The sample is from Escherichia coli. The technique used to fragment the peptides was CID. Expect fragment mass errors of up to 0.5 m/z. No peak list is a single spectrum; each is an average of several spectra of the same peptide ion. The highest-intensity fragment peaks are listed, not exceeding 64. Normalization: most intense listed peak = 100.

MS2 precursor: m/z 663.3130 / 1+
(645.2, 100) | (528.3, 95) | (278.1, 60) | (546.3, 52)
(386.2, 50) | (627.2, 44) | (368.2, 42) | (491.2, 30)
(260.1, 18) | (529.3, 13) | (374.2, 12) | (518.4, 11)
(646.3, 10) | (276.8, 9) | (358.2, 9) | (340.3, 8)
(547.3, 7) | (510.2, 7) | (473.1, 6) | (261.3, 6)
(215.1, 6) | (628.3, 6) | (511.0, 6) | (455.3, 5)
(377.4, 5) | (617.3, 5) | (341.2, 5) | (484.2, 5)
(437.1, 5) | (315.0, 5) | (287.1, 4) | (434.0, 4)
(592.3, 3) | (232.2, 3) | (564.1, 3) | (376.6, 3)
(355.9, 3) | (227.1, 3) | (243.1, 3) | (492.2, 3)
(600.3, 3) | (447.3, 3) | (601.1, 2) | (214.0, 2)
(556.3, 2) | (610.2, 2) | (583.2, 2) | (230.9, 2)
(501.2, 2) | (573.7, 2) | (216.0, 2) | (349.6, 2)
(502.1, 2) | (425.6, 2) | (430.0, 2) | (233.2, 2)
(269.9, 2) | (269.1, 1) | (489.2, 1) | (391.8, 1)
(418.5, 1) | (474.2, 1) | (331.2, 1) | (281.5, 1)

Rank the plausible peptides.
ATGGVC[Carbamidomethyl]V
ID confidence: very strong

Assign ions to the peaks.
- y2-H2O, 260.1
- y2, 278.1
- a5, 358.2
- b5-H2O, 368.2
- b5, 386.2
- y5, 491.2
- y5 iso1, 492.2
- b6-H2O, 528.3
- b6-H2O iso1, 529.3
- b6, 546.3
- b6 iso1, 547.3
- p-H2O, 645.2

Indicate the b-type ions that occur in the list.
b5 and b6.

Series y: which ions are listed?
y2 and y5.

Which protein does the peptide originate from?
Putative acyl-CoA dehydrogenase AidB (aidB, P33224), residues 535 to 541.